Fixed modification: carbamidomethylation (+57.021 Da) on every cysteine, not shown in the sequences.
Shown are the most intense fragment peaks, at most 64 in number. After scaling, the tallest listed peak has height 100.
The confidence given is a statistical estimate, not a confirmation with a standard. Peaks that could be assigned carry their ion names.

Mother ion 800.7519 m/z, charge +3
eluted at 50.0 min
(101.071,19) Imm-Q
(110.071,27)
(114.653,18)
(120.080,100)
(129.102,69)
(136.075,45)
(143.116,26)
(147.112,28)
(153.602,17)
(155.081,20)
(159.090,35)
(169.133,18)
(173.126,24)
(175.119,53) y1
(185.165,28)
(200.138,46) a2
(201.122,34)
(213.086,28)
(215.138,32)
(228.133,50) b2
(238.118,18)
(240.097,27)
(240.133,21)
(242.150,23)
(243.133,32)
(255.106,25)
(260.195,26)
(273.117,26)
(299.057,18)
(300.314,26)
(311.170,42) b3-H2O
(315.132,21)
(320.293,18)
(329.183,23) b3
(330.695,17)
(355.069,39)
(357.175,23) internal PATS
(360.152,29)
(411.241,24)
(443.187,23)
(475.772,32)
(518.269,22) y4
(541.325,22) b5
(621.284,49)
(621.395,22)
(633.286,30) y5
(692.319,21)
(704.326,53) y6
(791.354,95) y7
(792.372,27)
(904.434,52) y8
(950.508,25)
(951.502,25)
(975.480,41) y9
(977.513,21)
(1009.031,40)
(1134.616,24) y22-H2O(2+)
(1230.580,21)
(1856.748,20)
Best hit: NITVLLEPATSASQALSADSQQR
Confidence in the match: very likely, 90%
PTMs: none; Chemical formula: C100H170N30O38; Calculated mass: 2399.2292 Da; Error: +1.9 ppm; Explained intensity: 32%; Precursor neutral mass: 2399.234 Da; Order taken from the database: N1-I2, V4-L5, L6-Q14, S20-Q22

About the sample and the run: The digesting enzyme was trypsin. What were the spectra measured on? Q Exactive HF-X.